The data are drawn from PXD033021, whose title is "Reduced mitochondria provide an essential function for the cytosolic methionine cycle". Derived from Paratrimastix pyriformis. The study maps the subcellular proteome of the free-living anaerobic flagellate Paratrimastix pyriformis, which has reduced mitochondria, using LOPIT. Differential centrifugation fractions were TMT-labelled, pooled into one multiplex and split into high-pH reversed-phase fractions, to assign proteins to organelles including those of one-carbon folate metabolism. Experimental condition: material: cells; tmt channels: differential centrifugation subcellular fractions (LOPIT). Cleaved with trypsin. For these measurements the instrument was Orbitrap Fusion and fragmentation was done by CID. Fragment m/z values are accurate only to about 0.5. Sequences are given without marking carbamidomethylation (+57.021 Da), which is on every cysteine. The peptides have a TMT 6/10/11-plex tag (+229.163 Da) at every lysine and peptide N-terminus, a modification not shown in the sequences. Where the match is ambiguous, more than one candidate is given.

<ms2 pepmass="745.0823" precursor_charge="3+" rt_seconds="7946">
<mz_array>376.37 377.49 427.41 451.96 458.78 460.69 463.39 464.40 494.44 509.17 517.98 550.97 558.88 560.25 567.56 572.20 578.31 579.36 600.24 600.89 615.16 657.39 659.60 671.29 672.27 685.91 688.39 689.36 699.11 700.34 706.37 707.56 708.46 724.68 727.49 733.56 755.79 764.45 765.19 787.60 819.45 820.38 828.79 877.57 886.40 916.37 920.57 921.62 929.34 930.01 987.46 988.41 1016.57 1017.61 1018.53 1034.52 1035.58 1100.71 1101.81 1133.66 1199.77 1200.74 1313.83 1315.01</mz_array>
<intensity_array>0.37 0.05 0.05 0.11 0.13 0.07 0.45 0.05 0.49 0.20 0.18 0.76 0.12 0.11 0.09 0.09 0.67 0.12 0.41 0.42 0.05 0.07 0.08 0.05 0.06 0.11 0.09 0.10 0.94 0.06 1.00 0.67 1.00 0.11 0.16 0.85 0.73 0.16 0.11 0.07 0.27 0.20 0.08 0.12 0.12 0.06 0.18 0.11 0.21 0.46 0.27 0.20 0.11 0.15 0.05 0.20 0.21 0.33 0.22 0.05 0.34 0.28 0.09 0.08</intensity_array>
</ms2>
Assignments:
y1: 376.37
y2: 463.39
y3: 578.31
y4: 706.37
y5: 819.45
y6: 920.57
y6++: 460.69
y7: 1034.52
y7++: 517.98
y8: 1133.66
y8++: 567.56
y10++: 659.60
b4: 672.27
b5: 787.60
b6: 916.37
b7: 987.46
b7++: 494.44
b8: 1100.71
b8++: 550.97
b9: 1199.77
b9++: 600.24
b10: 1313.83
b10++: 657.39
b12++: 764.45
b13++: 828.79
b14++: 886.40
b15++: 929.34
y3-H2O: 560.25
y4-H2O: 688.39
y4-NH3: 689.36
y7-H2O: 1016.57
y7-NH3: 1017.61
b11-H2O++: 699.11
y1 M+1: 377.49
y2 M+1: 464.40
y3 M+1: 579.36
y6 M+1: 921.62
b7 M+1: 988.41
y7-NH3 M+1: 1018.53
b8 M+1: 1101.81
b9 M+1: 1200.74
b10 M+1: 1315.01
Candidate: SILEDEALVNTLQDSK - almost certain, 99%
PTMs: only the fixed ones | Bond coverage: 12 of 15 | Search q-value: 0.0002 | Source protein: Dynein-1-beta heavy chain (PAPYR_7517, A0ABQ8UCW4) | Position in protein: 163-178 | Species: Paratrimastix pyriformis | Precursor neutral mass: 2232.225 Da | Residues whose order the peaks leave open: S1-E4